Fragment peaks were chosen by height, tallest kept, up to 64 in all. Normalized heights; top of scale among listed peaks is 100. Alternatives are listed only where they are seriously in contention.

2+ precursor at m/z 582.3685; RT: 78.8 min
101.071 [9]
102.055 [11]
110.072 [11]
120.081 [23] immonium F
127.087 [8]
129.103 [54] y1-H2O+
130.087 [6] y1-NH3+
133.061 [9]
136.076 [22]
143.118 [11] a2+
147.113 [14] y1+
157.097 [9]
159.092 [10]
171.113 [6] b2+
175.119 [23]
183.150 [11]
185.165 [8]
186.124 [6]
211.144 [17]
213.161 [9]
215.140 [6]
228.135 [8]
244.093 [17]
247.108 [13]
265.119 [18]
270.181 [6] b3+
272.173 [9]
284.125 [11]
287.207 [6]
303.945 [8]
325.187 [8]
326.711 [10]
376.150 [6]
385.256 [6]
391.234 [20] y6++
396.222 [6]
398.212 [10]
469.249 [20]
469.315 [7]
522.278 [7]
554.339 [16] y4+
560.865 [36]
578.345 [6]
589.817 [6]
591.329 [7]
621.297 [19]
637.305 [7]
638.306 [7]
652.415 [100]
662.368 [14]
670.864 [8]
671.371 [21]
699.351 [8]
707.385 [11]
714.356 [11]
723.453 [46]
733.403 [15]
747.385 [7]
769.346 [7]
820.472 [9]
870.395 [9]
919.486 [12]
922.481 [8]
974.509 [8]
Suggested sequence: LGVLRALFFK
ID confidence: probable
Mods: none
Formula: C58H94N14O11
Matched intensity: 18%
Protein match: Tuberin (Tsc2, Q61037)
Position in protein: 116-125
Order not fixed by the main ion series: L1-G2, R5-A6, L7-F9
Likely co-fragmented peptide: DQWAAAMTLR/2 at m/z 581.79, with y1+ 175.119, b2+ 244.093, y5+ 591.329, y6+ 662.368, y7+ 733.403, y8+ 919.486

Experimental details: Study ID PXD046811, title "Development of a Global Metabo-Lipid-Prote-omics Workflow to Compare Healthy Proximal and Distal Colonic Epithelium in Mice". This one is from Mus musculus. Experimental condition: genotype: wild type; health: healthy. Enzymatic digestion was performed using trypsin. Mass spectrometer: Q Exactive HF-X. Fragmentation method: HCD.